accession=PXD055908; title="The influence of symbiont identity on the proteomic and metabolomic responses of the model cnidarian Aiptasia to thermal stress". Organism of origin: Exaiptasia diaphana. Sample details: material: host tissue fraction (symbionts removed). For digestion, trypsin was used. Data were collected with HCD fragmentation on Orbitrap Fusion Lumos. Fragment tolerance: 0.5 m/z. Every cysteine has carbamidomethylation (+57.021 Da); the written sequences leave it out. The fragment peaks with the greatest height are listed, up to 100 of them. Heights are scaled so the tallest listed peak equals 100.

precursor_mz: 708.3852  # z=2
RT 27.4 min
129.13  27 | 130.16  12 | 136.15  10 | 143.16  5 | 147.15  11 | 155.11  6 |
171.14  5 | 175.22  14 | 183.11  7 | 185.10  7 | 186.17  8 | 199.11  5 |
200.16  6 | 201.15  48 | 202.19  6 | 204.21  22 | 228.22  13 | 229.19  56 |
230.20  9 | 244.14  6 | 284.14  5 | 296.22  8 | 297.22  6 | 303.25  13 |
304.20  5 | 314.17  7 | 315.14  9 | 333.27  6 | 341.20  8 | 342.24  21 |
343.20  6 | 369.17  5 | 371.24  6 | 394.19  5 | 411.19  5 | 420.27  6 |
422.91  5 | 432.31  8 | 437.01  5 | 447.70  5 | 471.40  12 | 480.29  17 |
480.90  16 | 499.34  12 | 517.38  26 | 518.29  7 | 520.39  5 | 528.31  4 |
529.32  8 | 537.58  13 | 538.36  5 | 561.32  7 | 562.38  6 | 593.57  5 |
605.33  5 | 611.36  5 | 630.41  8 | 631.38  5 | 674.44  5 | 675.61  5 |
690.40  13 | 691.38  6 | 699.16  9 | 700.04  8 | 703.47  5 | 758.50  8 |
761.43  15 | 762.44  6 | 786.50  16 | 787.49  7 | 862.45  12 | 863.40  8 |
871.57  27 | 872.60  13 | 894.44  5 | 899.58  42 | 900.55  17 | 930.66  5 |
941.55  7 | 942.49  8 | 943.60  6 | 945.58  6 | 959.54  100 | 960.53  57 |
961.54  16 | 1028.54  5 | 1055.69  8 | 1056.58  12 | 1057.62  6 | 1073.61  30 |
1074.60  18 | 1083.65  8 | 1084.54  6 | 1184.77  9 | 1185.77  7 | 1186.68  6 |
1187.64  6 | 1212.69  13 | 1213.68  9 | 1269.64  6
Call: LSNRPAFLPSEGK (high, 99%)
Precursor error: -0.7 ppm
Share of listed intensity explained: 31%
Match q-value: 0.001
Residues whose order the peaks leave open: L1-S2, P5-F7
Peak annotations:
* 129.13 = y1-H2O
* 147.15 = y1
* 183.11 = b2-H2O
* 186.17 = y2-H2O
* 201.15 = b2
* 204.21 = y2
* 315.14 = b3
* 333.27 = y3
* 420.27 = y4
* 471.40 = b4
* 499.34 = y5-H2O
* 517.38 = y5
* 518.29 = y5 iso1
* 630.41 = y6
* 758.50 = a7
* 786.50 = b7
* 787.49 = b7 iso1
* 871.57 = a8
* 899.58 = b8
* 900.55 = b8 iso1
* 945.58 = y9
* 1055.69 = a10
* 1212.69 = b11
* 1213.68 = b11 iso1
* 1269.64 = b12